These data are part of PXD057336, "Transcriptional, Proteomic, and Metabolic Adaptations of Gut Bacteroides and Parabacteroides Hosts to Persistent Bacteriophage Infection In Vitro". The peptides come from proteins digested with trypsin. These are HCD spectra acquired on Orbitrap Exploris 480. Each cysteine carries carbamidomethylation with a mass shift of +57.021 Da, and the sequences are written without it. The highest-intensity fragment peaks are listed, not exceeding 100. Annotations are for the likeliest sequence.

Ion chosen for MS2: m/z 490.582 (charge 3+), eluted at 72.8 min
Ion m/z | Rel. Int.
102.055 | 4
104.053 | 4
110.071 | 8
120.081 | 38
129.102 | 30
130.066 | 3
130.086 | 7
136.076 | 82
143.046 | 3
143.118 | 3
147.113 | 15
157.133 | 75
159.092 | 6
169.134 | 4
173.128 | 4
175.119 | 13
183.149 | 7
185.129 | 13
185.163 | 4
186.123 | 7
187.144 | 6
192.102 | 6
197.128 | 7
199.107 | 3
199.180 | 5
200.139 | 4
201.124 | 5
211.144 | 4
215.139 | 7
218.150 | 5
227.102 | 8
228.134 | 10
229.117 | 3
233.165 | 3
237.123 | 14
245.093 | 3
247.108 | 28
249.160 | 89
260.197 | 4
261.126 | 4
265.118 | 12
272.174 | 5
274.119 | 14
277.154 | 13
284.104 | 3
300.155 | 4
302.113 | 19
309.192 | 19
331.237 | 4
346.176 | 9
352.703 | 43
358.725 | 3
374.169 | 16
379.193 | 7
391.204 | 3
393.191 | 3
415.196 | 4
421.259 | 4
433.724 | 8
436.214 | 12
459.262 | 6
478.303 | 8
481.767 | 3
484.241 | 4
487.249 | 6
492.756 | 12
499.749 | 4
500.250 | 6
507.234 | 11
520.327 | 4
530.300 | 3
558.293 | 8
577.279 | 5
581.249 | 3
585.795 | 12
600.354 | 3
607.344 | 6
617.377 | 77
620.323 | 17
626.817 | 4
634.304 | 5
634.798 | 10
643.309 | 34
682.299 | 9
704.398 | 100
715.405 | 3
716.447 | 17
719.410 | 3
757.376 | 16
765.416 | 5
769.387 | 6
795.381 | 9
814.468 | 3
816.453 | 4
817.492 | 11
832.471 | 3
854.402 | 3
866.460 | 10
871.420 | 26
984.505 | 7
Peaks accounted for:
  104.053 imm. M
  110.071 imm. H
  157.133 a2
  159.092 imm. W
  175.119 y1
  185.129 b2
  300.155 b3
  379.193 y6(2+)
  393.191 y3
  415.196 int(IDW)
  436.214 y7(2+)
  484.241 y8-NH3(2+)
  492.756 y8(2+)
  507.234 y4
  577.279 y9-NH3(2+)
  585.795 y9(2+)
  620.323 y5
  634.304 y10-H2O(2+)
  634.798 y10-NH3(2+)
  643.309 y10(2+)
  757.376 y6
  871.420 y7
  984.505 y8
Plausible peptides:
1. AIDWINHLNMSR (prob. 99%)
Mods: none
Chemical formula: C64H100N20O18S
Bonds covered: 9 of 11
Observed mass: 1468.724 Da
Likely co-fragmented peptide: YIPEFIAK, 2+, precursor 490.78. Ions: y1 147.113, y2 218.150, b2 277.154, y3 331.237, y4 478.303, y5 607.344, y6 704.398